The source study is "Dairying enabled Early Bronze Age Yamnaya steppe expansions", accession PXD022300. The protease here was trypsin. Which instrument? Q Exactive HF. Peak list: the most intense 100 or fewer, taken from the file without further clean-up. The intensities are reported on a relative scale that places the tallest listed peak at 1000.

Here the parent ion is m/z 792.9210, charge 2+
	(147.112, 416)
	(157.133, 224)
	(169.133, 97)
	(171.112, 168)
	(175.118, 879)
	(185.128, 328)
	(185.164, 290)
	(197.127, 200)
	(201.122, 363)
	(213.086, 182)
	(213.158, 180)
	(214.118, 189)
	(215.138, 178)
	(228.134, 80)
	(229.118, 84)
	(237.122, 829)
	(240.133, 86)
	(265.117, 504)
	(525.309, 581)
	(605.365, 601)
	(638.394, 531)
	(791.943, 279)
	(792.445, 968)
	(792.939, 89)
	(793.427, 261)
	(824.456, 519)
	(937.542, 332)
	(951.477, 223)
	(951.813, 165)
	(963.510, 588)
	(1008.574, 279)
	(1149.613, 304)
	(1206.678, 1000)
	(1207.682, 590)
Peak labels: 175.118: y1 | 525.309: y5 | 638.394: y6 | 824.456: y8 | 937.542: y9 | 1008.574: y10 | 1206.678: y12 | 265.117: b2 | 237.122: a2 | 157.133: internal AL-CO | 169.133: internal PV-CO | 185.128: internal AL | 197.127: internal PV | 201.122: internal DL-CO | 229.118: internal DL | 1207.682: y12 13C
Match: TYNPTALADLPGPVR
Probability: 99%
Not ruled out: -
Elemental formula: C71H113N19O22 | Theoretical neutral mass: 1583.8308 Da | Backbone bonds with an ion: 8 of 14 | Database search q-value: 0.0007 | Residues the ladder does not order: T1-Y2, P4-T5, A8-D9, P11-V14